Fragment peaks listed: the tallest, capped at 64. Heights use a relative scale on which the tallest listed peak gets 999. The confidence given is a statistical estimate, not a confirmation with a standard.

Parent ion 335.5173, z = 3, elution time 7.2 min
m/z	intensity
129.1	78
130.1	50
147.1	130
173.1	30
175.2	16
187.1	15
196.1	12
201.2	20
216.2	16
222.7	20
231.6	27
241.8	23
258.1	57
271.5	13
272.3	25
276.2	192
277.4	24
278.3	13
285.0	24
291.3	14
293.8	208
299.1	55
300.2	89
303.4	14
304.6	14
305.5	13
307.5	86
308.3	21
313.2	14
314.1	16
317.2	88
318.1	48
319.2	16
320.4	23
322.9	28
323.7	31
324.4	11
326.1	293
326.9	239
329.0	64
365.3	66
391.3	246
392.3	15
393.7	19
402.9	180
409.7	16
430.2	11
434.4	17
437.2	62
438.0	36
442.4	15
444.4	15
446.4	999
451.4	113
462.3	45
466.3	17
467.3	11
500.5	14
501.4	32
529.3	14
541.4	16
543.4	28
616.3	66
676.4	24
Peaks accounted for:
y2 +TR	276.2
y3 +D	391.3
y4 +A	462.3
y4 2+	231.6
y6 +DV	676.4
y7 2+ +K	402.9
y8 2+ +S	446.4
b2 +IS	201.2
b5 +KDV	543.4
b6 2+ +A	307.5
b7 2+ +D	365.3
y2-H2O	258.1
a2	173.1
y3 13C	392.3
Top candidate: ISKDVADTR (99%)
Mass error: +0.2 ppm
Explained intensity: 47%
Bonds covered: 6 of 8
Order not fixed by the main ion series: D4-V5, T8-R9

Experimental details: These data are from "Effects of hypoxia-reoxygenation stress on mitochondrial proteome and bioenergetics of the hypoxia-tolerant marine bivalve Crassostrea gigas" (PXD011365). Origin (species): Magallana gigas. Sample conditions: material: gill mitochondria. Proteins were cut into peptides with trypsin. These are CID spectra. The fragment scans are low resolution (about ±0.5 m/z).